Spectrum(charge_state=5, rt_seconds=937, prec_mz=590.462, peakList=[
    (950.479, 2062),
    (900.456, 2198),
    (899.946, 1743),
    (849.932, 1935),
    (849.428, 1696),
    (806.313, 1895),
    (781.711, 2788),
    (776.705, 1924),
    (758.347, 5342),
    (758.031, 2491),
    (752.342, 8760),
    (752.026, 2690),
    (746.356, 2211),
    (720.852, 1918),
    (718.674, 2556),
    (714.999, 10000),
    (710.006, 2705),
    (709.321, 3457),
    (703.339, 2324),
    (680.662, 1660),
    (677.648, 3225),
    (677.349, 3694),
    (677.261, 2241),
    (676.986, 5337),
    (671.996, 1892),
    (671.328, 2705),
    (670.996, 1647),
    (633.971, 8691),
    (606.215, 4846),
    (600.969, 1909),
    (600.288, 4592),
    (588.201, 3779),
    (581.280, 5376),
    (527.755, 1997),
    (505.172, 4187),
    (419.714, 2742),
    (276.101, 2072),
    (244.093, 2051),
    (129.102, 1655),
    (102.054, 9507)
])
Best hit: M(ox)QNDTAENETTEKEEKSESRQERY (0.90)
Calculated mass: 2947.2738 Da; Explained intensity: 51%; Protein match: Caldesmon (CALD1, Q05682); Species: Homo sapiens; Residues whose order the peaks leave open: M1-Q2, N3-D4, T11-K13, E14-K16, S17-E18, S19-Y24
Fragment assignments: immonium E = 102.054, int EN = 244.093, b2 = 276.101, y6^2 = 419.714, b4 = 505.172, y8^2 = 527.755, b5-H2O = 588.201, y14^3 = 600.288, b5 = 606.215, y15^3 = 633.971, y16^3 = 676.986, b6 = 677.261, y17^3 = 714.999, y11^2 = 720.852, b7 = 806.313, y14^2 = 899.946, y14^2 13C = 900.456

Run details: The sample was sourced from Homo sapiens. Acquired with HCD fragmentation.